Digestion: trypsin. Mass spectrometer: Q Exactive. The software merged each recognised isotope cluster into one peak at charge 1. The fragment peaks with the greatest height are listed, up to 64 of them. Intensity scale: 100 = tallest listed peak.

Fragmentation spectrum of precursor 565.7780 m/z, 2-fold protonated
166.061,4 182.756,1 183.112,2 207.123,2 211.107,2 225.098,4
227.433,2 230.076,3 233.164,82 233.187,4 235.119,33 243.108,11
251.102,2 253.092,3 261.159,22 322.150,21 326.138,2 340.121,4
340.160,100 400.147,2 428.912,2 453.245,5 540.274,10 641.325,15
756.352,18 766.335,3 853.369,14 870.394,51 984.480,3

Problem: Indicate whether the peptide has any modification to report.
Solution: No modifications to list.

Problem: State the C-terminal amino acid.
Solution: Serine, symbol S.

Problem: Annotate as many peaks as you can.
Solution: int(PH-CO) = 207.12 | y2-H2O = 225.10 | int(ND) = 230.08 | a2 = 233.16 | int(PH) = 235.12 | y2 = 243.11 | b2 = 261.16 | y3-H2O = 322.15 | y3 = 340.16 | y4 = 453.25 | y5 = 540.27 | y6 = 641.33 | y7 = 756.35 | y8-NH3 = 853.37 | y8 = 870.39

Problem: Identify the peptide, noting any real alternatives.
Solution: FLNDTSLPHS (near certain, 99%)